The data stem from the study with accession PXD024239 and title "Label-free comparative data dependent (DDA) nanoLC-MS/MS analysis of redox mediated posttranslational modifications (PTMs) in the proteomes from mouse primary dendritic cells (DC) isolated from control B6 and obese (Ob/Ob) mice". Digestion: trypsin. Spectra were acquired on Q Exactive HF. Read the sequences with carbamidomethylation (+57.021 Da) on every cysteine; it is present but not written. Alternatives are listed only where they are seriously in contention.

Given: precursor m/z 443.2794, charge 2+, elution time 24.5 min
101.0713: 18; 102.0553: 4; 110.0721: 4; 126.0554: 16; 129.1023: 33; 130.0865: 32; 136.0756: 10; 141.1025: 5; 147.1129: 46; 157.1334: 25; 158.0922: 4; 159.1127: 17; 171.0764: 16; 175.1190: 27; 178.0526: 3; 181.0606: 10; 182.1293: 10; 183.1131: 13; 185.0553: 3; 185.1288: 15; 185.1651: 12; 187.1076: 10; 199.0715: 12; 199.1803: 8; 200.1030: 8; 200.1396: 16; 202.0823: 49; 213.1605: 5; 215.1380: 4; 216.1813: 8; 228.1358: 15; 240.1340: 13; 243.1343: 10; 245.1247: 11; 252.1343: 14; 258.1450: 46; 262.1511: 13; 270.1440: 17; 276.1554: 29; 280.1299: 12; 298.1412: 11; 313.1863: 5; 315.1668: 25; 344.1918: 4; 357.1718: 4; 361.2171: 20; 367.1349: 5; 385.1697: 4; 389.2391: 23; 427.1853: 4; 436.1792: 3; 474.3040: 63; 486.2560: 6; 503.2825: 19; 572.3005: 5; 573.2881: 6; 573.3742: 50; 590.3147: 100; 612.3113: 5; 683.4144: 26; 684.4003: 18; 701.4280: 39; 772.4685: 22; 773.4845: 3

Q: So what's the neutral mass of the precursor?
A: 884.544 Da, where the mass equals 2 times (m/z − 1.00728).

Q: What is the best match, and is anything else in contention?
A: LAQVIVSR
Estimated confidence: very strong
Other candidates: none

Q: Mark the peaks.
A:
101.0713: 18 Q immonium; 102.0553: 4 unassigned; 110.0721: 4 unassigned; 126.0554: 16 unassigned; 129.1023: 33 unassigned; 130.0865: 32 unassigned; 136.0756: 10 unassigned; 141.1025: 5 unassigned; 147.1129: 46 unassigned; 157.1334: 25 a2; 158.0922: 4 y1-NH3; 159.1127: 17 unassigned; 171.0764: 16 unassigned; 175.1190: 27 y1; 178.0526: 3 unassigned; 181.0606: 10 unassigned; 182.1293: 10 unassigned; 183.1131: 13 unassigned; 185.0553: 3 unassigned; 185.1288: 15 b2; 185.1651: 12 unassigned; 187.1076: 10 unassigned; 199.0715: 12 unassigned; 199.1803: 8 unassigned; 200.1030: 8 unassigned; 200.1396: 16 unassigned; 202.0823: 49 unassigned; 213.1605: 5 unassigned; 215.1380: 4 unassigned; 216.1813: 8 unassigned; 228.1358: 15 unassigned; 240.1340: 13 unassigned; 243.1343: 10 unassigned; 245.1247: 11 y2-NH3; 252.1343: 14 unassigned; 258.1450: 46 unassigned; 262.1511: 13 y2; 270.1440: 17 unassigned; 276.1554: 29 unassigned; 280.1299: 12 unassigned; 298.1412: 11 unassigned; 313.1863: 5 b3; 315.1668: 25 unassigned; 344.1918: 4 y3-NH3; 357.1718: 4 unassigned; 361.2171: 20 y3; 367.1349: 5 unassigned; 385.1697: 4 unassigned; 389.2391: 23 unassigned; 427.1853: 4 unassigned; 436.1792: 3 unassigned; 474.3040: 63 y4; 486.2560: 6 unassigned; 503.2825: 19 unassigned; 572.3005: 5 unassigned; 573.2881: 6 unassigned; 573.3742: 50 y5; 590.3147: 100 unassigned; 612.3113: 5 unassigned; 683.4144: 26 y6-H2O; 684.4003: 18 y6-NH3; 701.4280: 39 y6; 772.4685: 22 y7; 773.4845: 3 unassigned